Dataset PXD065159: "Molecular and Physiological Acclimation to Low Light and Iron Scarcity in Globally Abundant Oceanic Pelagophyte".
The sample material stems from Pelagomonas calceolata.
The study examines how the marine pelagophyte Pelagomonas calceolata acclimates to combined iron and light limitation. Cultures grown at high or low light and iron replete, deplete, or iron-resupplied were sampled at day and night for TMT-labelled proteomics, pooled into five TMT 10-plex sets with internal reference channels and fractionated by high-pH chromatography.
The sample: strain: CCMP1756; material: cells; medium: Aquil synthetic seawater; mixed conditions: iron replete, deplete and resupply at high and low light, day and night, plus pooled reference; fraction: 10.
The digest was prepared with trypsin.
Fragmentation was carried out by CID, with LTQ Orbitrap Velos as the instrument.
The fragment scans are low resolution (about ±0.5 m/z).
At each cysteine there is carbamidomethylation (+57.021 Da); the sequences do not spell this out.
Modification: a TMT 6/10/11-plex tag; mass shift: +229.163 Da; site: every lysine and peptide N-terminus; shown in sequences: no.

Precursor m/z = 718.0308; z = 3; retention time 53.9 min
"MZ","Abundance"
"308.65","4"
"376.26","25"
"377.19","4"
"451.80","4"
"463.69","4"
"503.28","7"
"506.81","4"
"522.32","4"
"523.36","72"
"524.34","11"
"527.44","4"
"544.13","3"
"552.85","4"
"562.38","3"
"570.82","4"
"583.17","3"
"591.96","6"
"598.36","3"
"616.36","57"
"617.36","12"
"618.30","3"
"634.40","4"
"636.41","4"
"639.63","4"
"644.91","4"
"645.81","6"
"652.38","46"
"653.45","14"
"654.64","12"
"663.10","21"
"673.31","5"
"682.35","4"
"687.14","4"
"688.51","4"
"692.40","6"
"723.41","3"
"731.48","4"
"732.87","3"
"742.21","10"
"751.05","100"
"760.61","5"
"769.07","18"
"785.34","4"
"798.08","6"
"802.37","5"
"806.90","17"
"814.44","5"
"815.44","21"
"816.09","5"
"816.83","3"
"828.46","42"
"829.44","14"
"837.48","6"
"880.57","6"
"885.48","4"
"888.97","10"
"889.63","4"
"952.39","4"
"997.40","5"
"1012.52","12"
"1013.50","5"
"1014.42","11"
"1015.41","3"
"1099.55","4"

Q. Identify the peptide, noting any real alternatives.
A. DGTLPDPSSTDNAEFK (prob. 0.99)

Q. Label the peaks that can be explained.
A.
* 751.05 = b13^2
* 523.36 = y2
* 616.36 = b4
* 652.38 = y3
* 828.46 = b6
* 376.26 = y1
* 663.10 = y10^2
* 815.44 = b14^2
* 769.07 = y12^2
* 829.44 = b6+i
* 653.45 = y3+i
* 1012.52 = b8
* 617.36 = b4+i
* 524.34 = y2+i
* 888.97 = b15^2
* 503.28 = b3
* 837.48 = y5
* 1013.50 = b8+i
* 1099.55 = b9
* 634.40 = y3-H2O
* 506.81 = b8^2
* 377.19 = y1+i
* 570.82 = y8^2
* 598.36 = b4-H2O
* 723.41 = y4

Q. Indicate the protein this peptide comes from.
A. Adenosylhomocysteinase (PCAL00307_LOCUS10889, A0A7S3ZVV0), residues 157 to 172; the same sequence is also encoded elsewhere (other genes: 1).